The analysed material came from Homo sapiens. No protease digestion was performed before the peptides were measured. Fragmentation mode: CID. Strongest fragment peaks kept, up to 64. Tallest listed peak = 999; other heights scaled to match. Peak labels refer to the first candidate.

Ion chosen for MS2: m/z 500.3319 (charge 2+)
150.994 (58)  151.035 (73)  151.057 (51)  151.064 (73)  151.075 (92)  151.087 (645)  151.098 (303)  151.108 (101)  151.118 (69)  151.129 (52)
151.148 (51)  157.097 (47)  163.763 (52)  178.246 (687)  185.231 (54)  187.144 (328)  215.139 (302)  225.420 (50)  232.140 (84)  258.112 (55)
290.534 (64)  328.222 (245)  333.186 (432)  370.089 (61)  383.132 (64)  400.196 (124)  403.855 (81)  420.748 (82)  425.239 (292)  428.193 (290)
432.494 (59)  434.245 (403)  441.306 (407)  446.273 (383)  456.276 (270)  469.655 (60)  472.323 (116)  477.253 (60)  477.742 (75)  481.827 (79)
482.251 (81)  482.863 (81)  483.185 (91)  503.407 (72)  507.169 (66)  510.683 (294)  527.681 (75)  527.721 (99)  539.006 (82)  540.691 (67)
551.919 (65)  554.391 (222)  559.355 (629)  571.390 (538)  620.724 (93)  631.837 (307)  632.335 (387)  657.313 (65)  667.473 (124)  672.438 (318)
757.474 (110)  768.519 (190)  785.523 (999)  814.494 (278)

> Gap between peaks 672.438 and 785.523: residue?
The residue matching the gap of 113.085 is leucine or isoleucine (L/I), residue mass 113.084.

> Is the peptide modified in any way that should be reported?
No modification to report.

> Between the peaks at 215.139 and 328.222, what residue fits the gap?
Gap: 113.083 | Match: leucine or isoleucine (L/I) | Residue mass: 113.084

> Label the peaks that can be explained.
y2 (232.140); y3 (333.186); y4 (446.273); y5 (559.355); y6 (672.438); y7 (785.523); b2 (215.139); b3 (328.222); b4 (441.306); b5 (554.391); b6 (667.473); b7 (768.519); a2 (187.144)

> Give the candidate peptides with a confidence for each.
TILIILTGR, probability 0.99
Apparently also in the isolation window: SPGWVRLAL/2 at m/z 499.79, with b4 (428.193); y4 (472.323); y5 (571.390); y6 (757.474); y7 (814.494)